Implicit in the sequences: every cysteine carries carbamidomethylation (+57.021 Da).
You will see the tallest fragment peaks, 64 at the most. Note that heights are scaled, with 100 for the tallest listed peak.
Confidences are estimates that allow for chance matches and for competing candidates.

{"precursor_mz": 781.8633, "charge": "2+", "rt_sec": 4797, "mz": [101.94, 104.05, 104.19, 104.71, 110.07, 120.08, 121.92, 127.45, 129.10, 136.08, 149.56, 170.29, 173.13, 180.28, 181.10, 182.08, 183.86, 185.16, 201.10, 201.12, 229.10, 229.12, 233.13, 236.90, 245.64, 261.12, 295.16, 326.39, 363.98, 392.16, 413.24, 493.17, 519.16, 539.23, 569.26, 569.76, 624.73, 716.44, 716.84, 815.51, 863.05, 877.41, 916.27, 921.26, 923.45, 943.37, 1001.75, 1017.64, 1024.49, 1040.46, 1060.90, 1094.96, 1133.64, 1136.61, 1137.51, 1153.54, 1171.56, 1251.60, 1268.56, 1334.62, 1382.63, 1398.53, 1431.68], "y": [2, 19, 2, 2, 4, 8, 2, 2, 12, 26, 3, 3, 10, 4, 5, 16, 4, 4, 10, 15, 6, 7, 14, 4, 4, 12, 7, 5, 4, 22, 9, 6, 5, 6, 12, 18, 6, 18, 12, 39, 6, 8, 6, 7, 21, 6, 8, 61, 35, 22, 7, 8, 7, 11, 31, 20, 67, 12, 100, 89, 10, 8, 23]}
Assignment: MPYFTDREIDLY
Match confidence: confident
Molecular formula: C72H103N15O22S
Monoisotopic mass: 1561.7123 Da
Ion assignments: {"immonium M": 104.05, "immonium F": 120.08, "immonium Y": 136.08, "y1": 182.08, "a2": 201.10, "int ID-28": 201.12, "b2": 229.10, "int ID": 229.12, "int PY-28": 233.13, "int PY": 261.12, "y2": 295.16, "b3": 392.16, "b4": 539.23, "y7": 923.45, "y8": 1024.49, "b9": 1153.54, "y9": 1171.56, "b10": 1268.56, "y10": 1334.62, "y11": 1431.68}

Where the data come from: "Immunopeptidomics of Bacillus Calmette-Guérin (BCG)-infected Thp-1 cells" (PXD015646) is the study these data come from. The sample: organism: Homo sapiens infected with Mycobacterium bovis BCG; strain: THP-1; material: macrophage-like cells (PMA-differentiated); treatment: infection with BCG-GFP; extract: HLA class I-bound peptides (W6/32 immunoprecipitation); fraction: pooled even HPLC fractions. The peptides went into the measurement without being digested by a protease. Data acquired on Orbitrap Fusion Lumos.